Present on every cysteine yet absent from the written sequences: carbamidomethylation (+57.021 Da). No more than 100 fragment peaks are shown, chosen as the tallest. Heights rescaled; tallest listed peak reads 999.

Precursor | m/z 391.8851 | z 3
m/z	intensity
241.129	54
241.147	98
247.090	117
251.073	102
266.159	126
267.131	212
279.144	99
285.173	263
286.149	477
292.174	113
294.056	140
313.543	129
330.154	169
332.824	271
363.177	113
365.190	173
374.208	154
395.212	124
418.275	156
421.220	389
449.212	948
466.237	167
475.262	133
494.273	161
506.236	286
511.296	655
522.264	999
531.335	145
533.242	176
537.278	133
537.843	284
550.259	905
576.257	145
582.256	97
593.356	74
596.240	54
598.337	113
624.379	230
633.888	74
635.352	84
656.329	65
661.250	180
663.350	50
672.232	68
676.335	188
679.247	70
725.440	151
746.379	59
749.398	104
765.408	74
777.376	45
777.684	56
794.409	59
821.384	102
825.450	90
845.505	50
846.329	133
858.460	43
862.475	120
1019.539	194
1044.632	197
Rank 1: REYTINIHK [secure, 98%]
PTMs: none | Theoretical neutral mass: 1172.6302 Da | Mass error: +2.8 ppm | Explained intensity: 46% | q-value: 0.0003 | Organism: Mus musculus | Termini: one end was not made by the enzyme | Residues the ladder does not order: R1-E2, I7-K9
Matched peaks: a4 522.264; b3 449.212; b4 550.259; y4 511.296; b2 286.149; a3 421.220; y5 624.379; int. NIH 365.190; y4-NH3 494.273; y2-H2O 266.159; a5 635.352; b5 663.350; b6 777.376

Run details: Sample source (organism): Mus musculus. Recorded for this sample: treatment: proximity-dependent biotinylation of Lima1 interactors; extract: anti-biotin antibody enrichment of biotinylated peptides. The enzyme used for digestion was trypsin. Instrument for these spectra: timsTOF Pro. The peak lists were processed by MaxQuant, which moves fragments of known charge to their 1+ m/z.